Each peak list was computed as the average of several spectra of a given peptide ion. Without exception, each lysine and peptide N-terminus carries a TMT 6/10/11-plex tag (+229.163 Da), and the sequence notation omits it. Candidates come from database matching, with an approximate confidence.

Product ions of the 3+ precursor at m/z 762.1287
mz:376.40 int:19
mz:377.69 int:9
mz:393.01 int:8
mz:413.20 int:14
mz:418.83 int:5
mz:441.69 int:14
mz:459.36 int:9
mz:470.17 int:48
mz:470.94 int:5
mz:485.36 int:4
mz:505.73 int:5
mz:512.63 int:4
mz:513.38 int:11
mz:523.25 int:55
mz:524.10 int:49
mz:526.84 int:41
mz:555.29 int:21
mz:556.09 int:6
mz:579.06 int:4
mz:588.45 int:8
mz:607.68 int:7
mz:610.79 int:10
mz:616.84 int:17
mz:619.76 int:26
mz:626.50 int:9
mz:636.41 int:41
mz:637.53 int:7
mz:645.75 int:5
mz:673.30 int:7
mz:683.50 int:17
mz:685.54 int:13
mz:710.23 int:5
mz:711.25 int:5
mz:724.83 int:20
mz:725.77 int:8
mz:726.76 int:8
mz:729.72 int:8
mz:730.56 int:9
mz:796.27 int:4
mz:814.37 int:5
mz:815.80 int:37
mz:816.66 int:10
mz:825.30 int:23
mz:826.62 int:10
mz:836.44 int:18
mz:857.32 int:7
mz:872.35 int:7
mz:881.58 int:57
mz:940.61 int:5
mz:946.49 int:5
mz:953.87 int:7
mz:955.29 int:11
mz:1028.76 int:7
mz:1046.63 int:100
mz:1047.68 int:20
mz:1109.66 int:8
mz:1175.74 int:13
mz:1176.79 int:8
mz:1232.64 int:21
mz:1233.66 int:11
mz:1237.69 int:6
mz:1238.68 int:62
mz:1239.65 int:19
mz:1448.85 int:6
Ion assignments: 1046.63 y7, 1238.68 b12, 881.58 b17^2, 523.25 y2, 470.17 b9^2, 526.84 b10^2, 636.41 y3, 619.76 b12^2, 825.30 b16^2, 555.29 b11^2, 1232.64 y9, 1047.68 y7 M+1, 724.83 b14^2, 376.40 y1, 1239.65 b12 M+1, 836.44 y5, 683.50 b5, 616.84 y9^2, 1175.74 y8, 513.38 b3, 955.29 b18^2, 1233.66 y9 M+1, 610.79 b12-H2O^2, 377.69 b6^2, 626.50 b4, 730.56 y12^2, 1176.79 y8 M+1, 1109.66 b11, 588.45 y8^2, 673.30 y10^2, 637.53 y3 M+1, 1448.85 b14, 418.83 y5^2, 485.36 a3
Call: VAILGAAGGIGQ(+0.98)PLSLLM(+15.99)K
P(correct): 99%
Runners-up: none
Theoretical neutral mass: 2283.3642 Da
Explained intensity: 73%
Order taken from the database: V1-I3, P13-L14, S15-L16

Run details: Biological source: Zea mays. Frag. method: CID. Fragment masses are of low resolution, good to about 0.5 m/z.